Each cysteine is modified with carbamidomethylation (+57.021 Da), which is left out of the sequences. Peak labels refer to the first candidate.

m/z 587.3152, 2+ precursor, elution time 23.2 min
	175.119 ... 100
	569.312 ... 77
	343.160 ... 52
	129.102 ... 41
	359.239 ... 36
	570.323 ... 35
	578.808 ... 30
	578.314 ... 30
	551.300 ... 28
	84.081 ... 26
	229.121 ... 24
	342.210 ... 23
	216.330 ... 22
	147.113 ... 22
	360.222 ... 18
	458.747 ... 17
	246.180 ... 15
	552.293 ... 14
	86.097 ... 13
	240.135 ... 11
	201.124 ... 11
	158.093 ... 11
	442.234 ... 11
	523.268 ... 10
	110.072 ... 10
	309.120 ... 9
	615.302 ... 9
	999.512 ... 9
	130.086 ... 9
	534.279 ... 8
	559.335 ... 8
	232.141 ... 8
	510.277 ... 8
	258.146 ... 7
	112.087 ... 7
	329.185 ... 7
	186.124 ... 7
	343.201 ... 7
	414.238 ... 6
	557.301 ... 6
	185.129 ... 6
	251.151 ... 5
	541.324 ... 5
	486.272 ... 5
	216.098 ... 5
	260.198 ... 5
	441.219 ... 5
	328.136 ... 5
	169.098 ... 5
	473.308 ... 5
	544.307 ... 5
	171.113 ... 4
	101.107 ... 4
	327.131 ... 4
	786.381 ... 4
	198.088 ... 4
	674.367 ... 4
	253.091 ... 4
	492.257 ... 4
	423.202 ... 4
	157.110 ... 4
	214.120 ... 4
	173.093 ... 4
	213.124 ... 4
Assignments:
y(1) +R: 175.12
y(4) +LRD: 559.34
y(5) +D: 674.37
y(7)(2+) +LE: 458.75
y(8)(2+) +E: 523.27
b(2) +KE: 258.15
b(5) +LED: 615.30
b(8) +LRD: 999.51
y(1)-H2O: 157.11
y(1)-NH3: 158.09
y(4)-H2O: 541.32
y(6)-NH3: 786.38
b(2)-H2O: 240.14
a(1): 101.11
parent-H2O(2+): 578.31
parent-NH3(2+): 578.81
imm. K-NH3: 84.08
imm. L/I: 86.10
imm. R-NH3: 112.09
Sequences that fit:
#1 KELEDLRDR (confidence 95%)
PTMs: none
Molecular formula: C48H84N16O18
Calculated mass: 1172.6149 Da
Explained intensity: 34%
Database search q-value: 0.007
Source protein: Apolipoprotein A-IV (Apoa4, P06728)
Precursor neutral mass: 1172.616 Da

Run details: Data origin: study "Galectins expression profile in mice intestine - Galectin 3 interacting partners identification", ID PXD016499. Taxonomy: Mus musculus. The sample: strain: C57BL/6; material: jejunum enterocytes. Proteins were proteolysed with trypsin. Peptides were fragmented with HCD.